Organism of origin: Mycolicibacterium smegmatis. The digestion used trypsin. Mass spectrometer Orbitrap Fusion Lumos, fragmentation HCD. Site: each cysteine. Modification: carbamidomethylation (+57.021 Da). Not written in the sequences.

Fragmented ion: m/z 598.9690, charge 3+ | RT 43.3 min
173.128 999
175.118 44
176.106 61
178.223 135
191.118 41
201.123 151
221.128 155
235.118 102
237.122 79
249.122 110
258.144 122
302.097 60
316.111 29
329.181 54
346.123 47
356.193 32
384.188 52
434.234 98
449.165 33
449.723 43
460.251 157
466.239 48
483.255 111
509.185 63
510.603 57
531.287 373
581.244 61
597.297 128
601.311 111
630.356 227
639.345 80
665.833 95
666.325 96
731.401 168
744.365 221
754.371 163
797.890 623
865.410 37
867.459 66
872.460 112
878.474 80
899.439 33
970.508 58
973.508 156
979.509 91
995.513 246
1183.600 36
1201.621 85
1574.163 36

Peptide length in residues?
15 amino acid residues.

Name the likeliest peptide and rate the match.
SIYTEDLTKFYGTTR (prob. 99%)

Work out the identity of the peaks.
175.118 y(1); 434.234 y(4); 597.297 y(5); 744.365 y(6); 872.460 y(7); 973.508 y(8); 1201.621 y(10); 601.311 y(10)^2+; 665.833 y(11)^2+; 797.890 y(13)^2+; 201.123 b(2); 1183.600 y(10)-18; 173.128 a(2); 346.123 int TED; 509.185 int YTED
Likely co-fragmented peptide: SLGALDSLTYR [z=2] - 258.144 b(3); 329.181 b(4); 639.345 y(5); 754.371 y(6); 867.459 y(7); 995.513 y(9)